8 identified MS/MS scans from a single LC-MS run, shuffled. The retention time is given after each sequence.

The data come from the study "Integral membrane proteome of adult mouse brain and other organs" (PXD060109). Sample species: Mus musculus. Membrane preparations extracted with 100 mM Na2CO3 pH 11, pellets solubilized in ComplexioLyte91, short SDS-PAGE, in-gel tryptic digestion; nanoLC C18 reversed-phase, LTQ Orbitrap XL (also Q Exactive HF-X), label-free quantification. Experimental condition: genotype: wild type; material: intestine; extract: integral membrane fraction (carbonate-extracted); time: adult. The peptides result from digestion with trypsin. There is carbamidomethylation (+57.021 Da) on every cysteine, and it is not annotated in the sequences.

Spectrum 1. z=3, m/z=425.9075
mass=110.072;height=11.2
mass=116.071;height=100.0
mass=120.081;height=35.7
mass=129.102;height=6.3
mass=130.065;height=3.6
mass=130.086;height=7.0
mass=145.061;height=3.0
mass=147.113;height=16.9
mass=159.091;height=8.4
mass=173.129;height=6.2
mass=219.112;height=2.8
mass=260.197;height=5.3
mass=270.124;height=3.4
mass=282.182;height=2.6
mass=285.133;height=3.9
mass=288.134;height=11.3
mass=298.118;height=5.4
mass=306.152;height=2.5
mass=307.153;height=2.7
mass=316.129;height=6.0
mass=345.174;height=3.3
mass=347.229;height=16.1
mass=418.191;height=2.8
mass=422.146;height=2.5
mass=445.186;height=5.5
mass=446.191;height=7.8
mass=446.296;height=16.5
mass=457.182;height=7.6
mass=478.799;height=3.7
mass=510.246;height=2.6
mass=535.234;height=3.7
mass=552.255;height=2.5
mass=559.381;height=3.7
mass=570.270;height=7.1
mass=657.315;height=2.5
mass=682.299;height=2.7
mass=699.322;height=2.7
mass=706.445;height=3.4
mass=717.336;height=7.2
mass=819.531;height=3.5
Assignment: DGFHIFIVSIK [very high, 99%]
Peak identities:
immonium F	120.081
y1	147.113
y4	446.296
y3	347.229
immonium H	110.072
b4	457.182
b6	717.336
b5	570.270
y1-NH3	130.086
y1-H2O	129.102
y2	260.197
FH internal	285.133
y5	559.381
y8++	478.799
y7	819.531
y6	706.445
a2	145.061
b6-H2O	699.322
b5-H2O	552.255
Recorded at 125.5 min

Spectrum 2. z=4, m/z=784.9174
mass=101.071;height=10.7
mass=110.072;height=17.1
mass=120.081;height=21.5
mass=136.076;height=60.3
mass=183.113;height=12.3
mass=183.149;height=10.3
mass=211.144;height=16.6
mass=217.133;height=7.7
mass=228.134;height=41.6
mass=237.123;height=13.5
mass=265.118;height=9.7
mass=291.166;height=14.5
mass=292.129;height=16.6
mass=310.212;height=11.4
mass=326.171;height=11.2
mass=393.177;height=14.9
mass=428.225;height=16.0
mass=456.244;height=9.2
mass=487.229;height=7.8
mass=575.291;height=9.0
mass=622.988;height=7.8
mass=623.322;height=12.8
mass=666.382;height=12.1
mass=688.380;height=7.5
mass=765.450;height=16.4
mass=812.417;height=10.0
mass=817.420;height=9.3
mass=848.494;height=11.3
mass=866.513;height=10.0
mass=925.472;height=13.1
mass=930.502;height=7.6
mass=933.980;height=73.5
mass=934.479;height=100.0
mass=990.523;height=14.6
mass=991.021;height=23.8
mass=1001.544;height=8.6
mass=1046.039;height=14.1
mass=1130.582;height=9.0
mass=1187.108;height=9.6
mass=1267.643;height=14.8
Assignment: INIDPLVTYQLPFNQLHEALELFHSGK [very high, 99%]
Peak identities:
y16++ M+1	934.479
y16++	933.980
immonium Y	136.076
b2	228.134
y17++ M+1	991.021
immonium F	120.081
immonium H	110.072
PL internal	211.144
YQ internal	292.129
b7	765.450
y4	428.225
TYQ internal	393.177
y11	1267.643
y17++	990.523
y3	291.166
y18-NH3++	1046.039
TY-CO internal	237.123
y16-NH3++	925.472
y16+++ M+1	623.322
b6	666.382
PLV internal	310.212
b8-H2O	848.494
IDP internal	326.171
immonium Q	101.071
PL-CO internal	183.149
TY internal	265.118
y7	817.420
b4	456.244
y10	1130.582
y5	575.291
y9	1001.544
y16+++	622.988
PFNQ internal	487.229
y8	930.502
y6	688.380
Recorded at 140.8 min

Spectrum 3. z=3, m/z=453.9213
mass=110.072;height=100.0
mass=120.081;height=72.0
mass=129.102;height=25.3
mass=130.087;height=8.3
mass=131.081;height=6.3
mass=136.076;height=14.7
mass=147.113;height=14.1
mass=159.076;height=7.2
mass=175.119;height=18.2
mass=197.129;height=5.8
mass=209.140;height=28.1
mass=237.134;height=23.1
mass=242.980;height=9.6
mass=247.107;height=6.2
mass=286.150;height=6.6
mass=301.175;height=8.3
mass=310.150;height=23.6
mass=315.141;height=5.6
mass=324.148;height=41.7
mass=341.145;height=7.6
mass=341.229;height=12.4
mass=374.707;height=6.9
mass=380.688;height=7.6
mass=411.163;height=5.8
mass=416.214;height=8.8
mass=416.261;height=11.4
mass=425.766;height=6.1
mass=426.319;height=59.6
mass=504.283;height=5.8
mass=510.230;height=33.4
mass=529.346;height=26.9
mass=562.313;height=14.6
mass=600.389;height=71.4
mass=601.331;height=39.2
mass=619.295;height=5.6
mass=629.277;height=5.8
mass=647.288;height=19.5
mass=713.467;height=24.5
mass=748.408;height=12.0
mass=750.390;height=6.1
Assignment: HVTGDHLALLQR [very high, 99%]
Peak identities:
immonium H	110.072
b6++	324.148
b5	510.230
a2	209.140
y4	529.346
y6	713.467
b2	237.134
b6	647.288
y1	175.119
y10++	562.313
y3	416.261
b8++	416.214
b7++	380.688
TG internal	159.076
y2-NH3	286.150
TG-CO internal	131.081
y7++	425.766
TGDH internal	411.163
b6-H2O	629.277
b6-H2O++	315.141
a6	619.295
Recorded at 60.3 min

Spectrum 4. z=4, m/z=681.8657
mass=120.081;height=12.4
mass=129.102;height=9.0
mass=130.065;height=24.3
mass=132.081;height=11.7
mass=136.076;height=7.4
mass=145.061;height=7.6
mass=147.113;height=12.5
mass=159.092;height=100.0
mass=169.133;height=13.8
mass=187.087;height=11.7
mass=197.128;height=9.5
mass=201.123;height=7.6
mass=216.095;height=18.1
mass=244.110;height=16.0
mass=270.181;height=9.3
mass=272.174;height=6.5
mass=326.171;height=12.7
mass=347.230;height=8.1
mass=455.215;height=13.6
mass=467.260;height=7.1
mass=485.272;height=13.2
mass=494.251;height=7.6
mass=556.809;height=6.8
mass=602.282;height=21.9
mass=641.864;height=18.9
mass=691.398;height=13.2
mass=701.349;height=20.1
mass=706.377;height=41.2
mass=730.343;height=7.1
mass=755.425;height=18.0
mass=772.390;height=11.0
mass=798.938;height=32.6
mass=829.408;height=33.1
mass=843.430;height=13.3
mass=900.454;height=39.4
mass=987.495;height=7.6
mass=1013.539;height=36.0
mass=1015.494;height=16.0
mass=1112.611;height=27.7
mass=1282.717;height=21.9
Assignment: PVEEFVAGWISGAVGLVLGHPFDTVK [very high, 99%]
Peak identities:
immonium W	159.092
y6	706.377
y8	900.454
y9	1013.539
b8	829.408
y16++	798.938
y10	1112.611
y12	1282.717
b5	602.282
b6	701.349
y12++	641.864
y15++	755.425
GW internal	244.110
b9	1015.494
a2	169.133
b4	455.215
y7	843.430
y13++	691.398
b3	326.171
y1	147.113
immonium F	120.081
b7	772.390
b2	197.128
VGL internal	270.181
y1-H2O	129.102
y3	347.230
SG internal	145.061
IS internal	201.123
a9	987.495
y10++	556.809
Recorded at 151.6 min

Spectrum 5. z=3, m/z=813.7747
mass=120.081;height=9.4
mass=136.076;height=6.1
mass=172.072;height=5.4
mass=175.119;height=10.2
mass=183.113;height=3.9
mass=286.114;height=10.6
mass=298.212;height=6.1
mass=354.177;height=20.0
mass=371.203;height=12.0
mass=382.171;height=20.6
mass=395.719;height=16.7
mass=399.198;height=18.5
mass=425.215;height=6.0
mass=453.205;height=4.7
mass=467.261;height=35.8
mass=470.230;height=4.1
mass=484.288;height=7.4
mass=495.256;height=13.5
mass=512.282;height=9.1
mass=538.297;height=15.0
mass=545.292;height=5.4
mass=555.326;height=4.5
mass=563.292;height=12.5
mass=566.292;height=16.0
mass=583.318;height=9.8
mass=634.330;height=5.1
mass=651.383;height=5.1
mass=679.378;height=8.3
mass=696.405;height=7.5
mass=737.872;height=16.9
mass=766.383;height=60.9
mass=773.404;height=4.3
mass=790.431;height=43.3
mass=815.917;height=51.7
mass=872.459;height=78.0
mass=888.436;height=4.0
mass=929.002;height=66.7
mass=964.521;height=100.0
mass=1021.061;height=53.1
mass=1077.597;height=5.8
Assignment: GGGNLLAIIVGGAQEALDARPGAYR [very high, 99%]
Peak identities:
y19++	964.521
y17++	872.459
y18++	929.002
y15++	766.383
y20++	1021.061
y16++	815.917
y7	790.431
b5-NH3	382.171
b5	399.198
y14++	737.872
y7++	395.719
b7-NH3	566.292
b6-NH3	495.256
y5	563.292
a5	371.203
b4	286.114
y1	175.119
b7	583.318
b6	512.282
b8-NH3	679.378
b8	696.405
a6	484.288
LLA internal	298.212
immonium Y	136.076
y21++	1077.597
b3	172.072
y10++	545.292
a7	555.326
y7-NH3	773.404
y8-NH3	888.436
Recorded at 141.7 min

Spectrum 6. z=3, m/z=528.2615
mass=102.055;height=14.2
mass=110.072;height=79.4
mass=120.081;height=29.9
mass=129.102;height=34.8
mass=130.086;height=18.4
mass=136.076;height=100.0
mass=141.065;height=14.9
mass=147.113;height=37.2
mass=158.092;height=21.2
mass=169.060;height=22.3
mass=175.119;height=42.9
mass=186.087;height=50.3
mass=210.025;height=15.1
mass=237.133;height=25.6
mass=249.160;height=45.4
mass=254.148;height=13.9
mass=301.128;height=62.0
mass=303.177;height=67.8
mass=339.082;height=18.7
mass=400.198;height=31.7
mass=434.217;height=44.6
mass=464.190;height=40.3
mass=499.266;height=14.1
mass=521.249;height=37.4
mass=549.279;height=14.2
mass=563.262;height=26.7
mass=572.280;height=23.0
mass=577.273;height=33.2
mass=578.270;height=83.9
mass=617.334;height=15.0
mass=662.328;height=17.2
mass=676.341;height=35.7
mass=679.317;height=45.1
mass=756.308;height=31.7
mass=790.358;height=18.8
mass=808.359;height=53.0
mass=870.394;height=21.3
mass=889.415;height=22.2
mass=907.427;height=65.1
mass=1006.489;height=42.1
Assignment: IYYHVVETGSMGAR [very high, 99%]
Peak identities:
immonium Y	136.076
y6	578.270
immonium H	110.072
y3	303.177
y9	907.427
YH internal	301.128
y8	808.359
a2	249.160
y7	679.317
y4	434.217
y1	175.119
y10	1006.489
YYH internal	464.190
y5	521.249
b5	676.341
b4	577.273
YHV internal	400.198
YYHV internal	563.262
HV internal	237.133
y11++	572.280
y9-H2O	889.415
y1-NH3	158.092
immonium E	102.055
a4	549.279
YHVV internal	499.266
Recorded at 67.0 min

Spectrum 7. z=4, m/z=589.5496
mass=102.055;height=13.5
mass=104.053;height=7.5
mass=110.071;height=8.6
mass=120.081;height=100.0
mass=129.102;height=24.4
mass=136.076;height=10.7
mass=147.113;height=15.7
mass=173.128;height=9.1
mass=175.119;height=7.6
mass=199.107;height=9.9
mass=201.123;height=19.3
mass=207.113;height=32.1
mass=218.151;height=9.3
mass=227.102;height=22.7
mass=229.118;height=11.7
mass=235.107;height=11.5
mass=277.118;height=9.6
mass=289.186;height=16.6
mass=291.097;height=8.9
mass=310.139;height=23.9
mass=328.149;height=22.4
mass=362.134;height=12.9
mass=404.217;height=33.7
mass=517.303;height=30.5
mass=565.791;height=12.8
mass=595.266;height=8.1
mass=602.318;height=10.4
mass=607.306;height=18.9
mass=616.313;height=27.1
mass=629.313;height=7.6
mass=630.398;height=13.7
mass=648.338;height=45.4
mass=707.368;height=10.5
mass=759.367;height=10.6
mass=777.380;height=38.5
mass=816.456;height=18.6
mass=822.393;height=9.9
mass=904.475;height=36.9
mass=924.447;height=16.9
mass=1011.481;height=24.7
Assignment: FKKEEEIPETISFEMLDAAK [very high, 99%]
Peak identities:
immonium F	120.081
y6	648.338
y7	777.380
b7	904.475
y4	404.217
SF-CO internal	207.113
y5	517.303
b10++	616.313
y9	1011.481
y1-H2O	129.102
PET-H2O internal	310.139
PE internal	227.102
PET internal	328.149
y2-NH3	201.123
b10-H2O++	607.306
y8	924.447
y3	289.186
y1	147.113
immonium E	102.055
b9++	565.791
LD internal	229.118
SF internal	235.107
y7-H2O	759.367
b12-H2O++	707.368
PE-CO internal	199.107
FE internal	277.118
y2	218.151
immonium M	104.053
Recorded at 114.3 min

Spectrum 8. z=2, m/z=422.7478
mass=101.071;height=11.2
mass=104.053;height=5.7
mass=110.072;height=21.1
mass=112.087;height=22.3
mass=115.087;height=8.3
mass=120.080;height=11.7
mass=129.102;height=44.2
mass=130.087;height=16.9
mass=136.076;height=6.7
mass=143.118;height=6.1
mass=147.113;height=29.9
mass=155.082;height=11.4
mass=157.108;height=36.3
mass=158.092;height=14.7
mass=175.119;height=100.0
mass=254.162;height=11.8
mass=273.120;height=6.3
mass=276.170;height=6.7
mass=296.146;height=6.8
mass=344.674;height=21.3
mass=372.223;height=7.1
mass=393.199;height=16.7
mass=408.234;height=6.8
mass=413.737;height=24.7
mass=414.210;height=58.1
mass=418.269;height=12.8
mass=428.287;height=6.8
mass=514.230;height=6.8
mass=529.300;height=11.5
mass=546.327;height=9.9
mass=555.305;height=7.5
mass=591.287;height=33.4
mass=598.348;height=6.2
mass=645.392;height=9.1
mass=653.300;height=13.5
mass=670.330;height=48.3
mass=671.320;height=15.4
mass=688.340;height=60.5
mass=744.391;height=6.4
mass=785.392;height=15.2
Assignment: QAVQASIK [very high, 99%]
Peak identities:
y1-H2O	129.102
y1	147.113
parent-H2O++	413.737
y1-NH3	130.087
y4	418.269
y5-NH3	529.300
a1	101.071
y5	546.327
y6	645.392
Likely co-fragmented peptide: RPPGFDR (2+, m/z 422.72): y1 175.119, b2 254.162, b4 408.234, b5 555.305, y5 591.287, b6 670.330, y6 688.340
Recorded at 30.7 min